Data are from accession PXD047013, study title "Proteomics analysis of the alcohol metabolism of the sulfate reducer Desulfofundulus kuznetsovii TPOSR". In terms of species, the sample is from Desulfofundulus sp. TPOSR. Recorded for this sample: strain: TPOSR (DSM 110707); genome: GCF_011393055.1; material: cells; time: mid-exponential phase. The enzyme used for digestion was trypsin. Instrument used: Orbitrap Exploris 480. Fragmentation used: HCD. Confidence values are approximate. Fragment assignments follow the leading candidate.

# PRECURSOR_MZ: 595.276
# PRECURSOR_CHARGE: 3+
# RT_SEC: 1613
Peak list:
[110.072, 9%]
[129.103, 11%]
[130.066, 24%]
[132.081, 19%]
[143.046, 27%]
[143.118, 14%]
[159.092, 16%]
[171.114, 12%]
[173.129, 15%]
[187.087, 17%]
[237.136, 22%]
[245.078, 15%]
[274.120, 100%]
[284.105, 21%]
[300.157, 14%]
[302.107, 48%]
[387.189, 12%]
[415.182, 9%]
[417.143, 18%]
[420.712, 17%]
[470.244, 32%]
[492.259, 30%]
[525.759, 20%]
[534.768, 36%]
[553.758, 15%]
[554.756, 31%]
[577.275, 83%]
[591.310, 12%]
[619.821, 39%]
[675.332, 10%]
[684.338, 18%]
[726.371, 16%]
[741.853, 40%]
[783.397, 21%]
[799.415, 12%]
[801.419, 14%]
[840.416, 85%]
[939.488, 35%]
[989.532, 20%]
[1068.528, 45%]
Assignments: 492.259 = y4, 726.371 = y6, 783.397 = y7, 840.416 = y8, 420.712 = y8++, 939.488 = y9, 470.244 = y9++, 1068.528 = y10, 534.768 = y10++, 591.310 = y11++, 619.821 = y12++, 684.338 = y13++, 741.853 = y14++, 417.143 = b3, 525.759 = y10-H2O++, 675.332 = y13-H2O++, 284.105 = b2-H2O, 274.120 = a2, 143.118 = int. GI-CO, 171.114 = int. GI, 245.078 = int. DE, 300.157 = int. EGI, 415.182 = int. DEGI, 110.072 = imm. H, 159.092 = imm. W
Best hit: DWDEGIEVGGPHGPYR, confident, 99%
PTMs: none
Calculated monoisotopic mass: 1782.7962 Da
Bonds covered: 10 of 15
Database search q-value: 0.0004
Protein match: Glutamate--tRNA ligase (gltX, A0A1M6G3F8)
Residues: 68-83
Neutral mass: 1782.806 Da
Specificity: one end was not made by the enzyme
Order not shown by the fragments: D1-W2, P11-H12, G13-R16